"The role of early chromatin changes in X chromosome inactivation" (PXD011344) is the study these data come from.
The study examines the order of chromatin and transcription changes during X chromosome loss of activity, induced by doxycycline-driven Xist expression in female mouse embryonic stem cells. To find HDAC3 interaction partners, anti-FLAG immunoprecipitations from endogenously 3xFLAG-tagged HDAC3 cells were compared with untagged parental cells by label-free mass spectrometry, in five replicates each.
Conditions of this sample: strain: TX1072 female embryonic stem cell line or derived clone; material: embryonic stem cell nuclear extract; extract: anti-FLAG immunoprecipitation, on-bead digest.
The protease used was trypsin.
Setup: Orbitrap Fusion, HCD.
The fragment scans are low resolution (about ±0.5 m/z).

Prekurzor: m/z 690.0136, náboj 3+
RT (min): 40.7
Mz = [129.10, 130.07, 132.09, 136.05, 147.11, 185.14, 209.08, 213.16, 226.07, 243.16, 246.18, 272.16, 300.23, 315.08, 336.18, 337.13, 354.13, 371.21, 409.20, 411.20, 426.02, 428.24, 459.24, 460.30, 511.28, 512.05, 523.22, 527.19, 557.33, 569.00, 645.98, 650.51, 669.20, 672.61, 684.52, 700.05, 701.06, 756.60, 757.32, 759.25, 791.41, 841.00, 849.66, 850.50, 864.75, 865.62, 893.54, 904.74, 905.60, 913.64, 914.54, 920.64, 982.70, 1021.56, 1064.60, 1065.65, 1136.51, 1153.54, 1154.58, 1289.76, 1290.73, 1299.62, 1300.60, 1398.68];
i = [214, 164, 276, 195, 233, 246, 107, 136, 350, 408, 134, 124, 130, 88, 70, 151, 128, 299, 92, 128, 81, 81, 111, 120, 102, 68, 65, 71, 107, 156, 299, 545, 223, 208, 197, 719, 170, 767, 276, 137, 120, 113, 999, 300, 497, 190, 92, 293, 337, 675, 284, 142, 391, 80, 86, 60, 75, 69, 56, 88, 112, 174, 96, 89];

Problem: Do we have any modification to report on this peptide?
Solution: No modification to report.

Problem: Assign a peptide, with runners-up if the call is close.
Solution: NQQWLVYDQQREAYVK
Match confidence: 99%
Competing matches: none found

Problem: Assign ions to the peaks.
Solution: y13++ (849.66), y12++ (756.60), y11++ (700.05), y14++ (913.64), y10++ (650.51), b2+ (243.16), b2-NH3+ (226.07), b3+ (371.21), y1+ (147.11), y1-H2O+ (129.10), imm Y (136.05), y10+ (1299.62), y9++ (569.00), y2+ (246.18), b3-NH3+ (354.13), b4+ (557.33), y8++ (511.28), y10+ 13C (1300.60), y7+ (893.54), y3+ (409.20), y11+ (1398.68), y8+ (1021.56), y9+ (1136.51)

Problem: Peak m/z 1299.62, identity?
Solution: The peak at m/z 1299.62 is the ion y10+, which here means the last 10 residues (YDQQREAYVK), charge 1+.

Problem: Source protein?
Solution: Centrosomal protein of 55 kDa (Cep55, Q8BT07), residues 181 to 196.

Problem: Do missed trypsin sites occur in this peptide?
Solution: Yes: after R11 (1 in all).

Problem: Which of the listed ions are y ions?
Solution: y1, y2, y3, y7, y8, y9, y10, y11, y12, y13 and y14.